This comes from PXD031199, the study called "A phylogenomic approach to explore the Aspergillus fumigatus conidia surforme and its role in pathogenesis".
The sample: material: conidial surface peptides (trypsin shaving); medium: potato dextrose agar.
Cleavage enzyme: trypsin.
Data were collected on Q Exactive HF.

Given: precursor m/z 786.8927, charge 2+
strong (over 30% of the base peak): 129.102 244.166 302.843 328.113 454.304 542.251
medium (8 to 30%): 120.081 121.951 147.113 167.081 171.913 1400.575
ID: PSLDEDEFSVPLPK
Conf.: highly likely, 90%
Next best: none close
Chemical formula: C71H109N15O25 | Calculated monoisotopic mass: 1571.7719 Da | Mass error: -0.7 ppm | Matched intensity: 66% | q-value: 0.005 | Measured neutral mass: 1571.771 Da | Residues the ladder does not order: P1-E5, D6-V10, P11-L12
Fragment ions: 120.081 -> imm(F); 129.102 -> y1-H2O; 147.113 -> y1; 167.081 -> b2-H2O; 244.166 -> y2; 454.304 -> y4; 542.251 -> b5